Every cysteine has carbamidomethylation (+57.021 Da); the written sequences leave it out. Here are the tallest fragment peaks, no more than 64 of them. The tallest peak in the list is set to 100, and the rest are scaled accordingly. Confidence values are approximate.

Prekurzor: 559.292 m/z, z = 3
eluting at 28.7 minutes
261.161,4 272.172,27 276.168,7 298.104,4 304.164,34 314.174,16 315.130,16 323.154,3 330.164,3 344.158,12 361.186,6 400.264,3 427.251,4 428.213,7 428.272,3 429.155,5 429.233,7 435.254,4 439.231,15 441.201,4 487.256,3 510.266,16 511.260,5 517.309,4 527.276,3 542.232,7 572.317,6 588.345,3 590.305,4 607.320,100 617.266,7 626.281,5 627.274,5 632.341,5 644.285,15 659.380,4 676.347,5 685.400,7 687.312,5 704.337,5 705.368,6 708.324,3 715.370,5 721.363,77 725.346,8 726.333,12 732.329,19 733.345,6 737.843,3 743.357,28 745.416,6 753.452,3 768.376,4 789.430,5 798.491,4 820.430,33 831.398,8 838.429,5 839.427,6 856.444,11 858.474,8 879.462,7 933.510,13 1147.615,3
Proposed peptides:
1. NAELTDVLVNPAYTR | 99%
Chemical formula: C73H118N20O25
Theoretical neutral mass: 1674.8577 Da
Explained intensity: 66%
Bond coverage: 11 of 14
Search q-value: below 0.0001
Organism: Myxococcus xanthus
Measured neutral mass: 1674.854 Da
Order not fixed by the main ion series: N1-E3, T14-R15
Ions assigned:
* 607.320 = y5
* 721.363 = y6
* 304.164 = y5^2+
* 820.430 = y7
* 743.357 = b7
* 315.130 = b3
* 314.174 = AEL internal
* 510.266 = y4
* 644.285 = b6
* 439.231 = y3
* 933.510 = y8
* 726.333 = b7-17
* 856.444 = b8
* 725.346 = b7-18
* 428.213 = b4
* 429.233 = LTDV internal
* 276.168 = y2
* 361.186 = y6^2+
* 839.427 = b8-17
* 626.281 = b6-18
* 838.429 = b8-18
* 704.337 = y6-17
* 298.104 = b3-17
* 1147.615 = y10
* 330.164 = LTD internal

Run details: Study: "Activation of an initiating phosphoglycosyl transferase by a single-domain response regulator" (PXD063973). Organism: Myxococcus xanthus DK 1622. Sample details: strain: DK1622 background; material: cells. Digestion: trypsin. Instrument: Orbitrap Exploris 480 (fragmentation by HCD).